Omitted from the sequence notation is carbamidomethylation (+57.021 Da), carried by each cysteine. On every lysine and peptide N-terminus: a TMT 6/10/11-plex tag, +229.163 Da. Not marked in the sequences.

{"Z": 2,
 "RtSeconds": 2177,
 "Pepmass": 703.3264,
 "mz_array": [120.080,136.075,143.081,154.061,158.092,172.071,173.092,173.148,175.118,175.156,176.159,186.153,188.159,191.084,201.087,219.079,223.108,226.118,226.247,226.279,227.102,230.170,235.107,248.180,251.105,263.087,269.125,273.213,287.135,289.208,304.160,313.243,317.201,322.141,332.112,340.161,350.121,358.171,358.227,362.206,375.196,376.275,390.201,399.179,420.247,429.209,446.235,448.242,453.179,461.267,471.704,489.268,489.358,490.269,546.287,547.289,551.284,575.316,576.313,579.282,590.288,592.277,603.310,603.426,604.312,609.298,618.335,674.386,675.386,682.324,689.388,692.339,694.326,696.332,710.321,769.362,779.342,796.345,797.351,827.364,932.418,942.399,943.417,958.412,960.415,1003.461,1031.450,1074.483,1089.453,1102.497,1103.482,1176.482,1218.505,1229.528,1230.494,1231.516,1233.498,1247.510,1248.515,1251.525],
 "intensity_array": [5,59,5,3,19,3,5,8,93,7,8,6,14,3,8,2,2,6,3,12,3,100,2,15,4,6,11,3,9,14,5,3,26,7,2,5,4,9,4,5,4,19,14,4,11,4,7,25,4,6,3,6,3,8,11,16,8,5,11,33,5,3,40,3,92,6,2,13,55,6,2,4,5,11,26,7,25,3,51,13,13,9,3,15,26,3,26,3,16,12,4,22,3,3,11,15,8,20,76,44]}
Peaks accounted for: imm(Y) at 136.075, AA internal at 143.081, y1-NH3 at 158.092, AE-CO internal at 173.092, y1 at 175.118, MS-CO internal at 191.084, AE internal at 201.087, MS internal at 219.079, intact tag at 230.170, YA internal at 235.107, MM internal at 263.087, y2-NH3 at 287.135, a1 at 289.208, y2 at 304.160, b1 at 317.201, SYA internal at 322.141, y6-NH3++ at 340.161, MMS internal at 350.121, y3-NH3 at 358.171, y3 at 375.196, a2 at 420.247, y4-NH3 at 429.209, y4 at 446.235, b2 at 448.242, MSYA internal at 453.179, a3 at 551.284, b3 at 579.282, y5-NH3 at 592.277, y5 at 609.298, a4 at 682.324, prec-H2O++ at 694.326, y6 at 696.332, b4 at 710.321, a5 at 769.362, b5-H2O at 779.342, b5 at 797.351, y7 at 827.364, a6 at 932.418, b6-H2O at 942.399, y8 at 958.412, b6 at 960.415, a7 at 1003.461, b7 at 1031.450, y9 at 1089.453, b8 at 1102.497, b9 at 1231.516
Candidates, best first:
* SMMMSYAAER: 0.99
Formula: C55[13C]4H97N14[15N]O18S3 | Monoisotopic mass: 1404.6403 Da | Precursor error: -1.4 ppm | Bond coverage: 9 of 9 | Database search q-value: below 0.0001 | From protein: Protein SON (SON, P18583) | Location: 998-1007 | Taxon: Homo sapiens | Observed mass: 1404.638 Da

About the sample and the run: Sample origin: Homo sapiens. The sample: strain: SaOS-2; material: osteosarcoma cells; tmt mix: MST4 overexpression and empty vector control, three replicates each. Protease: trypsin. Acquisition details: instrument Orbitrap Fusion, fragmentation HCD.